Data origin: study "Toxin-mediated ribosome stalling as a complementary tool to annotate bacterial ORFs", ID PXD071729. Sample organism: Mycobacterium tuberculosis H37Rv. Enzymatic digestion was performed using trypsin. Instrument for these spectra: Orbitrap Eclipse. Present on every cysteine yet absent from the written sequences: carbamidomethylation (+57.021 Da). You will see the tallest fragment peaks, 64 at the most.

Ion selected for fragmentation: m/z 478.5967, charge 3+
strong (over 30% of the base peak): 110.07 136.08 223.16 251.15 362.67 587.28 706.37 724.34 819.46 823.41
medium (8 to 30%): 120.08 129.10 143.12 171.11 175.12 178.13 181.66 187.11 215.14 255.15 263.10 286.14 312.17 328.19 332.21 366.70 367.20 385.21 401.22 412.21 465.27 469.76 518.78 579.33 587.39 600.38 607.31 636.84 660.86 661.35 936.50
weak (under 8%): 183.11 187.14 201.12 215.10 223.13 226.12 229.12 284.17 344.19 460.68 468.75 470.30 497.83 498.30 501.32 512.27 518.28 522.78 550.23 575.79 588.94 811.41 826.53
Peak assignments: {"y6+": 724.34, "H immonium": 110.07, "y5+": 587.28, "y7+": 823.41, "y6++": 362.67, "y1+": 175.12, "internal GLD": 286.14, "y8+": 936.50, "a2+": 143.12, "y3+": 401.22, "b2+": 171.11, "internal GLDV": 385.21, "y12++ M+1": 661.35, "internal LDV": 328.19, "y12++": 660.86, "y7++": 412.21, "y9++ M+1": 518.78, "b5+": 498.30, "y9++": 518.28, "y8++": 468.75, "y10++": 575.79, "a5+": 470.30}
Best hit: LGLDVLVHGEPER
Estimated confidence: confident
PTMs: none
Molecular formula: C63H104N18O20
Mass error: +0.6 ppm
Intensity explained: 43%
Bonds covered: 10 of 12
Order not fixed by the main ion series: G9-E10, P11-E12